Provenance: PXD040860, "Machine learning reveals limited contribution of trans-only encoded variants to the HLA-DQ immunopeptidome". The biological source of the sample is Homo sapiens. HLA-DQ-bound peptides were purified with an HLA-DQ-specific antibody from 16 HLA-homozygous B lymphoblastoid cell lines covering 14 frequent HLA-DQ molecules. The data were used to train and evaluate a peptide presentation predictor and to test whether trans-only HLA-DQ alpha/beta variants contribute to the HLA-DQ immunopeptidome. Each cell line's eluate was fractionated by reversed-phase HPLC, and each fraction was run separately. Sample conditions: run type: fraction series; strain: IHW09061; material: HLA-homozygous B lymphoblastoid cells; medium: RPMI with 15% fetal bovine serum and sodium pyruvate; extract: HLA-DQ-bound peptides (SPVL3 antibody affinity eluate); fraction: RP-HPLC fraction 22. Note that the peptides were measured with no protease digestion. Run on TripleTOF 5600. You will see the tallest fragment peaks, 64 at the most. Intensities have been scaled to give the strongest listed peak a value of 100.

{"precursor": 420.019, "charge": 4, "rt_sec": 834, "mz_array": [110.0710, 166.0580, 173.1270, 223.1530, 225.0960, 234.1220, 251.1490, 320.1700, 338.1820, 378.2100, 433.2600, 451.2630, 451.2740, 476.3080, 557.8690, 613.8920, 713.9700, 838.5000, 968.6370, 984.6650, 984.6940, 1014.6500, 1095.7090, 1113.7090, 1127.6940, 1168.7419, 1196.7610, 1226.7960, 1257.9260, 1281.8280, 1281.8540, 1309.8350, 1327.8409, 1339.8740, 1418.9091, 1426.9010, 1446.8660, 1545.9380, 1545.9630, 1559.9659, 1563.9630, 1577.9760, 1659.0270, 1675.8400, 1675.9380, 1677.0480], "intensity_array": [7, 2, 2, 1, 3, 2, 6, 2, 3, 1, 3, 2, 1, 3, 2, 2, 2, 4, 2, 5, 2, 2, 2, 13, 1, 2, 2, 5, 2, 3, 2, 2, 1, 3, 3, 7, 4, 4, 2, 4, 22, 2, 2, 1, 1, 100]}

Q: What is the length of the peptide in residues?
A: The peptide is 14 residues long.

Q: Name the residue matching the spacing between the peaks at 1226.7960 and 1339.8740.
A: The gap is 113.0780, which matches leucine or isoleucine (L/I), residue mass 113.0841.

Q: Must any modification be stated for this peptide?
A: No reportable modification.

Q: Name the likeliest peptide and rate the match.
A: IHSLIEKSRRLIIV (very strong)

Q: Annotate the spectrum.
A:
- immonium H, 110.0710
- a2, 223.1530
- b2, 251.1490
- b3-H2O, 320.1700
- b3, 338.1820
- b4-H2O, 433.2600
- b4, 451.2630
- y12+++, 476.3080
- y10++, 613.8920
- y12++, 713.9700
- y8, 984.6650
- y9-H2O, 1095.7090
- y9, 1113.7090
- y10, 1226.7960
- y11, 1339.8740
- a12, 1418.9091
- y12, 1426.9010
- b12, 1446.8660
- y13-H2O, 1545.9630
- b13, 1559.9659
- y13, 1563.9630
- prec, 1677.0480